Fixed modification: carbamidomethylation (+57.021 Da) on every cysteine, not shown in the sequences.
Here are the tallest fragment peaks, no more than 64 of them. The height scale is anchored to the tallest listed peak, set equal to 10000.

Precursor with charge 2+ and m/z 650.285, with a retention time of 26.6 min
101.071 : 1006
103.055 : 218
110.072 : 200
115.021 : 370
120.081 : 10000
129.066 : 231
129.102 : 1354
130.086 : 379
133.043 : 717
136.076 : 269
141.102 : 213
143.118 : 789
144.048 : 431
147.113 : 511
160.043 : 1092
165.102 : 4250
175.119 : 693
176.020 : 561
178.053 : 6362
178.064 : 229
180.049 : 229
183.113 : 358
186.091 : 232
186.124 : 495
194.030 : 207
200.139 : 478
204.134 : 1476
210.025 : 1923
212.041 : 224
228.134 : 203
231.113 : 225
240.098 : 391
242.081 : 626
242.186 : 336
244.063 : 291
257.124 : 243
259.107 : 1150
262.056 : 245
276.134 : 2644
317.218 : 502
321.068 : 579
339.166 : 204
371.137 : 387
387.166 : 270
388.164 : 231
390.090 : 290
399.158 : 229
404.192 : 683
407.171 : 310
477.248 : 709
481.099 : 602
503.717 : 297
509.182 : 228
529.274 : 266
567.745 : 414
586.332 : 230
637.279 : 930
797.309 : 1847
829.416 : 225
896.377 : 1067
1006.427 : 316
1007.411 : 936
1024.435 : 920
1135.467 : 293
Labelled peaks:
| m/z | ion |
|---|---|
| 120.081 | Imm-F |
| 276.134 | b2 |
| 797.309 | y6 |
| 204.134 | y2 |
| 129.102 | y1-18 |
| 259.107 | b2-17 |
| 896.377 | y7 |
| 101.071 | Imm-Q |
| 1007.411 | y8-17 |
| 637.279 | y5 |
| 1024.435 | y8 |
| 133.043 | Imm-C(cam) |
| 477.248 | y4 |
| 404.192 | b3 |
| 481.099 | internal CCC |
| 321.068 | internal CC |
| 147.113 | y1 |
| 317.218 | y3 |
| 186.124 | y2-18 |
| 200.139 | internal QV-28 |
| 130.086 | y1-17 |
| 387.166 | b3-17 |
| 257.124 | internal QQ |
| 388.164 | internal QVC |
| 399.158 | y6^2+ |
| 228.134 | internal QV |
Proposed peptide: FQQVCCCLGK - very high
PTMs: only the fixed ones; Elemental formula: C53H86N16O16S3; Calculated monoisotopic mass: 1298.5570 Da; Matched intensity: 55%; Bond coverage: 8 of 9; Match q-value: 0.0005; Neutral mass: 1298.555 Da; Order not shown by the fragments: F1-Q2

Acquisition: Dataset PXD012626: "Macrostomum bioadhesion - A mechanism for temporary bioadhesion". The sample material stems from Macrostomum lignano. Sample details: strain: DV1; material: adhesive footprints. Proteins were digested with trypsin. Run on Q Exactive, fragmented with HCD.